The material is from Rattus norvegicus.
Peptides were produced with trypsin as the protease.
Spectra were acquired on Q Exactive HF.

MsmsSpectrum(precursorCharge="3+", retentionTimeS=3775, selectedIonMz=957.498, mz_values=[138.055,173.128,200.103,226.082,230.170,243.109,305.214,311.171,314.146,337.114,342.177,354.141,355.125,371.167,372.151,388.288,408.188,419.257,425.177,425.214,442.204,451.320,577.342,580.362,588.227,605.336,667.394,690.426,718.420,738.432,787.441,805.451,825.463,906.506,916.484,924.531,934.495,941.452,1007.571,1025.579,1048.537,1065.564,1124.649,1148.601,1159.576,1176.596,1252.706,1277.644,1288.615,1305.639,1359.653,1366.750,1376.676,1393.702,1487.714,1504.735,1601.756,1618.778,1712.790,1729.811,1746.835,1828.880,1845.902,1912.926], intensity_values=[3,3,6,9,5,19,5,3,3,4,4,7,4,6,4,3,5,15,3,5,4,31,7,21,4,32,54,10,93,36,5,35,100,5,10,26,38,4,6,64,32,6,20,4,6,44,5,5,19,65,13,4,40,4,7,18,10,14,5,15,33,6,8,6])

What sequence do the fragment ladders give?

A precursor at m/z 957.498 with charge 3+ means a neutral mass of 2869.472 Da.

The y-ion series, read from the C-terminus, with a start of 19.018 (water plus a proton):
y1 451.320: +432.302 = K(+304.21)
y2 580.362: +129.042 = E
y3 667.394: +87.032 = S
y4 738.432: +71.038 = A
y5 825.463: +87.031 = S
y6 924.531: +99.068 = V
y7 1025.579: +101.048 = T
y8 1124.649: +99.070 = V
y9 1252.706: +128.057 = Q
y10 1366.750: +114.044 = N
How far from the last y ion to MH+? 1503.73 = an unread stretch

b ions: N-terminus first, starting mass one proton (1.007):
b1 419.257: +418.250 = N with the terminal +304.21
b2 605.336: +186.079 = W
b3 718.420: +113.084 = L/I
b4 805.451: +87.031 = S
b5 934.495: +129.044 = E
b6 1048.537: +114.042 = N
b7 1176.596: +128.059 = Q
b8 1305.639: +129.043 = E
b9 1376.676: +71.037 = A
b10 1504.735: +128.059 = Q
b11 1618.778: +114.043 = N
b12 1746.835: +128.057 = Q
b13 1845.902: +99.067 = V

(tmtpro)-NWISENQEAQNQVTVSASEK(tmtpro) matches; calculated mass 2869.470 Da. Telling L from I takes more than these masses.

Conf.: 0.99
Ions assigned:
m/z 200.103: internal-AQ
m/z 243.109: internal-NQ
m/z 305.214: tag ion
m/z 314.146: internal-AQN
m/z 342.177: internal-NQV
m/z 354.141: internal-ENQ-H2O
m/z 371.167: internal-QNQ
m/z 372.151: internal-ENQ
m/z 419.257: b(1)
m/z 442.204: internal-AQNQ
m/z 451.320: y(1)
m/z 577.342: a(2)
m/z 580.362: y(2)
m/z 605.336: b(2)
m/z 667.394: y(3)
m/z 690.426: a(3)
m/z 718.420: b(3)
m/z 738.432: y(4)
m/z 787.441: b(4)-H2O
m/z 805.451: b(4)
m/z 825.463: y(5)
m/z 906.506: a(5)
m/z 916.484: b(5)-H2O
m/z 924.531: y(6)
m/z 934.495: b(5)
m/z 1007.571: y(7)-H2O
m/z 1025.579: y(7)
m/z 1048.537: b(6)
m/z 1124.649: y(8)
m/z 1148.601: a(7)
m/z 1159.576: b(7)-NH3
m/z 1176.596: b(7)
m/z 1252.706: y(9)
m/z 1277.644: a(8)
m/z 1288.615: b(8)-NH3
m/z 1305.639: b(8)
m/z 1359.653: b(9)-NH3
m/z 1366.750: y(10)
m/z 1376.676: b(9)
m/z 1487.714: b(10)-NH3
m/z 1504.735: b(10)
m/z 1601.756: b(11)-NH3
m/z 1618.778: b(11)
m/z 1729.811: b(12)-NH3
m/z 1746.835: b(12)
m/z 1828.880: b(13)-NH3
m/z 1845.902: b(13)